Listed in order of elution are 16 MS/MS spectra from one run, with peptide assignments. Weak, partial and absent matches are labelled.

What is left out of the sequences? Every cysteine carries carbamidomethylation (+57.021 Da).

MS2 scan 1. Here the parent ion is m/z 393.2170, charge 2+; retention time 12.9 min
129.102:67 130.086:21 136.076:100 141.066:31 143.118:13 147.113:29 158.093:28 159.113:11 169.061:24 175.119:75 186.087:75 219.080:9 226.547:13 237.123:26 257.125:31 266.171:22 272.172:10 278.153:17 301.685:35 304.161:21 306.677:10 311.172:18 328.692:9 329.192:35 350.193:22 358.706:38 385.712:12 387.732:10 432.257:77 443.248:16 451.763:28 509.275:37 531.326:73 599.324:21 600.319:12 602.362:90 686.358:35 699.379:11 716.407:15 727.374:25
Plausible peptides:
1. VSSSHIR | 65%
Peak identities:
129.102 67 none
130.086 21 none
136.076 100 none
141.066 31 none
143.118 13 none
147.113 29 none
158.093 28 y1-NH3
159.113 11 a2
169.061 24 none
175.119 75 y1
186.087 75 none
219.080 9 none
226.547 13 none
237.123 26 none
257.125 31 none
266.171 22 none
272.172 10 none
278.153 17 none
301.685 35 none
304.161 21 none
306.677 10 none
311.172 18 none
328.692 9 none
329.192 35 none
350.193 22 none
358.706 38 none
385.712 12 none
387.732 10 none
432.257 77 none
443.248 16 none
451.763 28 none
509.275 37 none
531.326 73 none
599.324 21 y5
600.319 12 none
602.362 90 none
686.358 35 y6
699.379 11 none
716.407 15 none
727.374 25 none

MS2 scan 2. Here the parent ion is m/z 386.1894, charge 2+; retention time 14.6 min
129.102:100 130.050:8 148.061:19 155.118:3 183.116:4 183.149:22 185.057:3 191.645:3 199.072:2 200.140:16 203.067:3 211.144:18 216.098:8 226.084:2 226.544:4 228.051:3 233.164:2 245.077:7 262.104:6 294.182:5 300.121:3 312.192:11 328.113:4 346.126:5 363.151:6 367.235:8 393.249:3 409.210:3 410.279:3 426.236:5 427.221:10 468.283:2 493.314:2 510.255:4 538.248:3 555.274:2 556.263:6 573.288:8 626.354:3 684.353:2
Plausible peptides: not identified

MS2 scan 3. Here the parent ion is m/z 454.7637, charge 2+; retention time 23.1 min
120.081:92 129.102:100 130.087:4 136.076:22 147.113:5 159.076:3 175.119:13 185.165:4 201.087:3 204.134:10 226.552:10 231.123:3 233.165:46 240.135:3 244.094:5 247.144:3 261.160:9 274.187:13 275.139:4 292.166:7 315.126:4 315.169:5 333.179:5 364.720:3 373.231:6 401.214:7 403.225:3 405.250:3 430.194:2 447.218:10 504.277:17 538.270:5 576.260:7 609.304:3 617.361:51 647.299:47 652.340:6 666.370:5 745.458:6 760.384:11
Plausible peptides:
1. YKLTEVR | 95%
Peak identities:
120.081 92 none
129.102 100 none
130.087 4 none
136.076 22 imm. Y
147.113 5 none
159.076 3 none
175.119 13 y1
185.165 4 none
201.087 3 none
204.134 10 none
226.552 10 none
231.123 3 none
233.165 46 none
240.135 3 none
244.094 5 none
247.144 3 none
261.160 9 none
274.187 13 y2
275.139 4 b2-NH3
292.166 7 b2
315.126 4 none
315.169 5 none
333.179 5 none
364.720 3 y6-NH3²⁺
373.231 6 y6²⁺
401.214 7 none
403.225 3 none
405.250 3 b3
430.194 2 none
447.218 10 none
504.277 17 y4
538.270 5 none
576.260 7 none
609.304 3 none
617.361 51 y5
647.299 47 none
652.340 6 none
666.370 5 none
745.458 6 y6
760.384 11 none
Another precursor seems to contribute: FLAENEGK [z=2] - y1 147.113, y2 204.134, b2 261.160, y3 333.179, y4 447.218, y5 576.260, y6 647.299, y7 760.384

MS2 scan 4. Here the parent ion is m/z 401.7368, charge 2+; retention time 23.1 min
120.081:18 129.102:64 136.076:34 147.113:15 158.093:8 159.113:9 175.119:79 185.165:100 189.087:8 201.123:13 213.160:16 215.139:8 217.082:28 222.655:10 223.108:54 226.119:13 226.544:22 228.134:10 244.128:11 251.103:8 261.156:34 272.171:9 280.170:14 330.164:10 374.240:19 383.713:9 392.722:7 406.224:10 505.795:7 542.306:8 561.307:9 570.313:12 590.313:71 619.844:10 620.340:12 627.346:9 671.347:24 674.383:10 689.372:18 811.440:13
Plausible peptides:
1. LVSELNK | 85%
Peak identities:
120.081 18 none
129.102 64 y1-H2O
136.076 34 none
147.113 15 y1
158.093 8 none
159.113 9 none
175.119 79 none
185.165 100 a2
189.087 8 none
201.123 13 none
213.160 16 b2
215.139 8 none
217.082 28 none
222.655 10 none
223.108 54 none
226.119 13 none
226.544 22 none
228.134 10 none
244.128 11 y2-NH3
251.103 8 none
261.156 34 y2
272.171 9 none
280.170 14 none
330.164 10 internal SEL
374.240 19 y3
383.713 9 none
392.722 7 none
406.224 10 none
505.795 7 none
542.306 8 none
561.307 9 none
570.313 12 none
590.313 71 y5
619.844 10 none
620.340 12 none
627.346 9 none
671.347 24 none
674.383 10 none
689.372 18 none
811.440 13 none

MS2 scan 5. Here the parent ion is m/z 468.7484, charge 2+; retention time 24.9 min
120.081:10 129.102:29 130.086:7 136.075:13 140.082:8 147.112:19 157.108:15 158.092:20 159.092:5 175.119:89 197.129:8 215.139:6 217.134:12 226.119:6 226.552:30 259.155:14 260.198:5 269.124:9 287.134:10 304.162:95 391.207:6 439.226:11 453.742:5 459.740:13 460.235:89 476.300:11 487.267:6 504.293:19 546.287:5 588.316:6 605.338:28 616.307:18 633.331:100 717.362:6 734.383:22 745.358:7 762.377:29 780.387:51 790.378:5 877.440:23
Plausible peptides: no reliable match

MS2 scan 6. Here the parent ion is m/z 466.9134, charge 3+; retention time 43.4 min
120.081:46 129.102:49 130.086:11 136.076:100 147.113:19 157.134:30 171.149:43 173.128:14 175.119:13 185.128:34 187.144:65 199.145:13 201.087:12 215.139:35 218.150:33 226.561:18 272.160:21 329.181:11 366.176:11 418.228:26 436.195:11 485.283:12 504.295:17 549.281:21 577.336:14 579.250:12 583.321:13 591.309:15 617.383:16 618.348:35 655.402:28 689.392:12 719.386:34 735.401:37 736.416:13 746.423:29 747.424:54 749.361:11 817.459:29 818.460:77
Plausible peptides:
1. VKQDFYSLAEAK | 90%
Peak identities:
120.081 46 imm. F
129.102 49 y1-H2O
130.086 11 y1-NH3
136.076 100 imm. Y
147.113 19 y1
157.134 30 none
171.149 43 none
173.128 14 none
175.119 13 none
185.128 34 none
187.144 65 none
199.145 13 none
201.087 12 none
215.139 35 none
218.150 33 y2
226.561 18 none
272.160 21 none
329.181 11 y3-H2O
366.176 11 none
418.228 26 y4
436.195 11 none
485.283 12 none
504.295 17 none
549.281 21 none
577.336 14 none
579.250 12 none
583.321 13 none
591.309 15 none
617.383 16 none
618.348 35 y6
655.402 28 none
689.392 12 none
719.386 34 none
735.401 37 none
736.416 13 none
746.423 29 none
747.424 54 none
749.361 11 none
817.459 29 none
818.460 77 none
Another precursor seems to contribute: TLGIIGM[Oxidation]GR [z=2] - y1 175.119, b2 215.139, b3 272.160, y4 436.195, y5 549.281, y7 719.386

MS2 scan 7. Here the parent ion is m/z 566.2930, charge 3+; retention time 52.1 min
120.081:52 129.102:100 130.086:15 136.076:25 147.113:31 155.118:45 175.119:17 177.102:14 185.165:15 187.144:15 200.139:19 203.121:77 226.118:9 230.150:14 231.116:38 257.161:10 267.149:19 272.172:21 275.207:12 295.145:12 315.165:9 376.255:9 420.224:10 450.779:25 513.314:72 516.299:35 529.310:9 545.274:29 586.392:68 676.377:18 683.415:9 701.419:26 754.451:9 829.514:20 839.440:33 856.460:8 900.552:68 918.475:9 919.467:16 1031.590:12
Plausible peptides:
1. GFTKYTDSNGIPQLR | 60%
Peak identities:
120.081 52 imm. F
129.102 100 none
130.086 15 none
136.076 25 imm. Y
147.113 31 none
155.118 45 none
175.119 17 y1
177.102 14 a2
185.165 15 none
187.144 15 none
200.139 19 none
203.121 77 none
226.118 9 none
230.150 14 none
231.116 38 none
257.161 10 y4²⁺
267.149 19 none
272.172 21 none
275.207 12 none
295.145 12 none
315.165 9 none
376.255 9 none
420.224 10 none
450.779 25 none
513.314 72 y4
516.299 35 none
529.310 9 none
545.274 29 none
586.392 68 none
676.377 18 none
683.415 9 y6
701.419 26 none
754.451 9 none
829.514 20 none
839.440 33 none
856.460 8 none
900.552 68 none
918.475 9 none
919.467 16 none
1031.590 12 none

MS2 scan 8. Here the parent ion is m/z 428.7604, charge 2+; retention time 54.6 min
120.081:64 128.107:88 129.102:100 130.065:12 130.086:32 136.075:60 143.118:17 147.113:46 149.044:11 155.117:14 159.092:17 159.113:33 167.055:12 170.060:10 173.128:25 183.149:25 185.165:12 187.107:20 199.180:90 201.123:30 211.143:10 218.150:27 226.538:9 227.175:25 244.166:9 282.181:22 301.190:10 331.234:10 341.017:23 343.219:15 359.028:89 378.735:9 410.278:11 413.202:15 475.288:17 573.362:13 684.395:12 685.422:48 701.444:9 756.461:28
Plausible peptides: unknown

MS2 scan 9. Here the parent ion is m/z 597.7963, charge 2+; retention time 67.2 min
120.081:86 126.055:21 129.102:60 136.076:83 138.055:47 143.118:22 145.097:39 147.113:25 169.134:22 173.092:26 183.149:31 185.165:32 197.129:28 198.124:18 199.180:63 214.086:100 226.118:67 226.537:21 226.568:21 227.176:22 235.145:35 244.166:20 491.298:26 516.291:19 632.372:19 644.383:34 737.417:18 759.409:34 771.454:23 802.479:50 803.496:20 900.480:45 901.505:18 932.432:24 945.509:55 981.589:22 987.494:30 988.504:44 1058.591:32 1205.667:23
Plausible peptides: no peptide assigned
Some peaks fit a peptide that may have been co-isolated: ATPQWFISVDKNNLR [z=3] - b2 173.092, y4 516.291, y5 644.383, y6 759.409, y8 945.509, y9 1058.591, y10 1205.667

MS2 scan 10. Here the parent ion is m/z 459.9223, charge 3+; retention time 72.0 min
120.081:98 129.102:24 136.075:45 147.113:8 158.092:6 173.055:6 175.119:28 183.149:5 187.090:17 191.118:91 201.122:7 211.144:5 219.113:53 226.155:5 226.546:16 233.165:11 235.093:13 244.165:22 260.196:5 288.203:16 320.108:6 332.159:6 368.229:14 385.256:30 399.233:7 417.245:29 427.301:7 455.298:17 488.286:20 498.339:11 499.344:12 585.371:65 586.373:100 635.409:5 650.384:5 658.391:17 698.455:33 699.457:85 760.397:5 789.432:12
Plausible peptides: none found

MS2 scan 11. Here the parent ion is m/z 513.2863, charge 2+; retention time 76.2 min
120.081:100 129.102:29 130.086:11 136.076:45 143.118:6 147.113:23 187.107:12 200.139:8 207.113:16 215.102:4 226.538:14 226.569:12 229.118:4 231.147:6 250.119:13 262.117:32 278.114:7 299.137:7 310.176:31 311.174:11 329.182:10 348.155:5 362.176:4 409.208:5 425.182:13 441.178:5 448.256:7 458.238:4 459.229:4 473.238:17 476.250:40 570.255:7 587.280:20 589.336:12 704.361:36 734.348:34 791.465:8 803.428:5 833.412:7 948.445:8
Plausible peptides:
1. AYGLLVFDK | 60%
Peak identities:
120.081 100 imm. F
129.102 29 y1-H2O
130.086 11 y1-NH3
136.076 45 imm. Y
143.118 6 none
147.113 23 y1
187.107 12 none
200.139 8 none
207.113 16 a2
215.102 4 none
226.538 14 none
226.569 12 none
229.118 4 none
231.147 6 none
250.119 13 none
262.117 32 none
278.114 7 none
299.137 7 none
310.176 31 none
311.174 11 none
329.182 10 none
348.155 5 none
362.176 4 none
409.208 5 y3
425.182 13 none
441.178 5 none
448.256 7 none
458.238 4 none
459.229 4 none
473.238 17 none
476.250 40 none
570.255 7 none
587.280 20 none
589.336 12 none
704.361 36 none
734.348 34 none
791.465 8 y7
803.428 5 none
833.412 7 none
948.445 8 none
Another precursor seems to contribute: KAEFIDVFNYYK [z=3] - b2 200.139, y2 310.176, b3 329.182, y3 473.238, b4 476.250, y4 587.280, b5 589.336, b6 704.361, y5 734.348, b7 803.428, y7 948.445

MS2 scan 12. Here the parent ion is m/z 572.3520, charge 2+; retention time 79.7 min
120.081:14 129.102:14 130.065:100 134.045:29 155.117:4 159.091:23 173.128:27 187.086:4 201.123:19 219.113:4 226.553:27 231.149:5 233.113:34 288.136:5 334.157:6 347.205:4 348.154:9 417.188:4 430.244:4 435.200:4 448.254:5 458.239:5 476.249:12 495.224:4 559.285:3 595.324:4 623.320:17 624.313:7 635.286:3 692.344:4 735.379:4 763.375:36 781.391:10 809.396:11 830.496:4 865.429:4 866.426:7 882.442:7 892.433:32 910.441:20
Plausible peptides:
1. LSLSQIEILK | 45%
Peak identities:
120.081 14 none
129.102 14 y1-H2O
130.065 100 none
134.045 29 none
155.117 4 none
159.091 23 none
173.128 27 a2
187.086 4 none
201.123 19 b2
219.113 4 none
226.553 27 none
231.149 5 none
233.113 34 none
288.136 5 none
334.157 6 none
347.205 4 none
348.154 9 none
417.188 4 none
430.244 4 none
435.200 4 none
448.254 5 none
458.239 5 none
476.249 12 none
495.224 4 none
559.285 3 none
595.324 4 none
623.320 17 none
624.313 7 none
635.286 3 none
692.344 4 none
735.379 4 none
763.375 36 none
781.391 10 none
809.396 11 none
830.496 4 y7
865.429 4 none
866.426 7 none
882.442 7 none
892.433 32 none
910.441 20 none

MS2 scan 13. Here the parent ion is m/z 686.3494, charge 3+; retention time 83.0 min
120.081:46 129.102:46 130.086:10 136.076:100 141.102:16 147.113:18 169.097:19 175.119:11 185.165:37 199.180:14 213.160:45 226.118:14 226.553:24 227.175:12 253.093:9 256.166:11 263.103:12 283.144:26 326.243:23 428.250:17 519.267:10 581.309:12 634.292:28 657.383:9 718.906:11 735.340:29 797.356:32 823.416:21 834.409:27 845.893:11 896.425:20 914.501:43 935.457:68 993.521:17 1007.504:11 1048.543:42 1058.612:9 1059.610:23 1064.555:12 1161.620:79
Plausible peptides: no peptide assigned

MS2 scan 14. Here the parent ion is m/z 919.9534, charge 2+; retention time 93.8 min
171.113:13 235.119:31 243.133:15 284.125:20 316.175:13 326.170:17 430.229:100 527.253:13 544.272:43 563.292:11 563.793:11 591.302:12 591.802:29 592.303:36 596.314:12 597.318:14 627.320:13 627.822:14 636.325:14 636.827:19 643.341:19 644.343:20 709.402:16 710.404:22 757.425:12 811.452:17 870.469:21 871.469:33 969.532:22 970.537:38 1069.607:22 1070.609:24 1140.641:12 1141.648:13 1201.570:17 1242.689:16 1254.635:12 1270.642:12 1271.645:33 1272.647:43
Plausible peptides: unknown

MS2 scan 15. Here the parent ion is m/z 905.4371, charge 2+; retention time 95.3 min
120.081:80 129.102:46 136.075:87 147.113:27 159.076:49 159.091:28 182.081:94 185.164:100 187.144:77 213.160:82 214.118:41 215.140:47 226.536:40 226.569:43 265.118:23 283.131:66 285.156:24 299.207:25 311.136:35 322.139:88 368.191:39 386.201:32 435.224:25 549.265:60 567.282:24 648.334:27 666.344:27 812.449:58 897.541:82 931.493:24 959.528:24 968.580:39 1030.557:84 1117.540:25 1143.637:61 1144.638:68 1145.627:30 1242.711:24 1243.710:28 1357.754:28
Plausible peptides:
1. TIEWYLNNEQWWK | 50%
Peak identities:
120.081 80 none
129.102 46 y1-H2O
136.075 87 imm. Y
147.113 27 y1
159.076 49 none
159.091 28 imm. W
182.081 94 none
185.164 100 none
187.144 77 a2
213.160 82 none
214.118 41 none
215.140 47 b2
226.536 40 none
226.569 43 none
265.118 23 none
283.131 66 none
285.156 24 none
299.207 25 none
311.136 35 none
322.139 88 none
368.191 39 none
386.201 32 none
435.224 25 none
549.265 60 none
567.282 24 none
648.334 27 none
666.344 27 none
812.449 58 none
897.541 82 none
931.493 24 none
959.528 24 none
968.580 39 none
1030.557 84 none
1117.540 25 y8
1143.637 61 none
1144.638 68 none
1145.627 30 none
1242.711 24 none
1243.710 28 none
1357.754 28 none

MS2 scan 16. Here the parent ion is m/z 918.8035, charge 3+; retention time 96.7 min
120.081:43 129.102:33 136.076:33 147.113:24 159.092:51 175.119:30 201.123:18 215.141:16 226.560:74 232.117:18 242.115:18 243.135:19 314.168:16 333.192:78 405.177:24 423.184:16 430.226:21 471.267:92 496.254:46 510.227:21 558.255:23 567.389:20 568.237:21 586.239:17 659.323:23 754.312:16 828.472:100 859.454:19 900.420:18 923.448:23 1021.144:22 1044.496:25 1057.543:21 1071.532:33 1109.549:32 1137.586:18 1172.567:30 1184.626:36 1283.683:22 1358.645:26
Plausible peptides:
1. VGSLEVGKDADIVIWDNDPFLPQAR | 90%
Peak identities:
120.081 43 imm. F
129.102 33 a2
136.076 33 none
147.113 24 none
159.092 51 imm. W
175.119 30 y1
201.123 18 internal SL
215.141 16 internal LE-CO
226.560 74 none
232.117 18 none
242.115 18 none
243.135 19 internal LE
314.168 16 none
333.192 78 none
405.177 24 none
423.184 16 none
430.226 21 none
471.267 92 y4
496.254 46 none
510.227 21 none
558.255 23 none
567.389 20 none
568.237 21 none
586.239 17 none
659.323 23 none
754.312 16 none
828.472 100 y7
859.454 19 none
900.420 18 none
923.448 23 none
1021.144 22 none
1044.496 25 none
1057.543 21 y9
1071.532 33 b11
1109.549 32 none
1137.586 18 none
1172.567 30 y10
1184.626 36 none
1283.683 22 b13
1358.645 26 y11

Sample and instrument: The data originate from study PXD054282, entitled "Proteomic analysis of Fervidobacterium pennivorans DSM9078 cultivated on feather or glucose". Origin (species): Fervidobacterium pennivorans DSM 9078. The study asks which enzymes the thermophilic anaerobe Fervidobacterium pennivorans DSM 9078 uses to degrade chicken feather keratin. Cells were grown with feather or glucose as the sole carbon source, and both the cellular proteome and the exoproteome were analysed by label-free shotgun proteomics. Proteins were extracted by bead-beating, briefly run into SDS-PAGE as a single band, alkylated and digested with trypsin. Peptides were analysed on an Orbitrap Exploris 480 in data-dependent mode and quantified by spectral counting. Recorded for this sample: strain: DSM 9078; genome: CP003260. The enzyme used for digestion was trypsin. Spectra from Orbitrap Exploris 480.